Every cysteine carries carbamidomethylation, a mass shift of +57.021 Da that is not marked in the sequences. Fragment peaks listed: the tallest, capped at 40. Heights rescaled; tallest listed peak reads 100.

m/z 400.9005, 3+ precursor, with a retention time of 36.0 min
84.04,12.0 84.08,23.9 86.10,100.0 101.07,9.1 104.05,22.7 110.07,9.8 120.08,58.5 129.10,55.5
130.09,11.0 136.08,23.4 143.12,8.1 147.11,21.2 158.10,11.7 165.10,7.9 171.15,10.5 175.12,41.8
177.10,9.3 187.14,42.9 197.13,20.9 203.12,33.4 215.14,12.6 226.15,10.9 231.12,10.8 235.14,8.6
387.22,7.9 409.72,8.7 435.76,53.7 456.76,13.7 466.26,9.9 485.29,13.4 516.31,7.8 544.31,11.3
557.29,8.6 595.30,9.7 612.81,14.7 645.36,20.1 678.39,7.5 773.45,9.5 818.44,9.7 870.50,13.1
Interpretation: MVVPKEEVIR with an M+1 precursor (confidence 90%)
Monoisotopic mass: 1198.6744 Da | Cleavages seen: 6 of 9 | Precursor neutral mass: 1199.680 Da (M+1 peak) | Order taken from the database: M1-V2, E7-I9
Annotation: 84.04 (immonium E-H2O), 84.08 (immonium K-NH3), 86.10 (immonium L/I), 104.05 (immonium M), 175.12 (y1), 197.13 (internal VP), 203.12 (a2), 226.15 (internal PK), 231.12 (b2), 387.22 (y6++), 435.76 (y7++), 485.29 (y8++), 516.31 (y4), 645.36 (y5), 773.45 (y6), 870.50 (y7)

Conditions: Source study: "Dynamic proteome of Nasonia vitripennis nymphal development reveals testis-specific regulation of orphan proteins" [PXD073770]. The biological material was derived from Nasonia vitripennis. Peptides were produced with trypsin as the protease. The instrument was Q Exactive HF.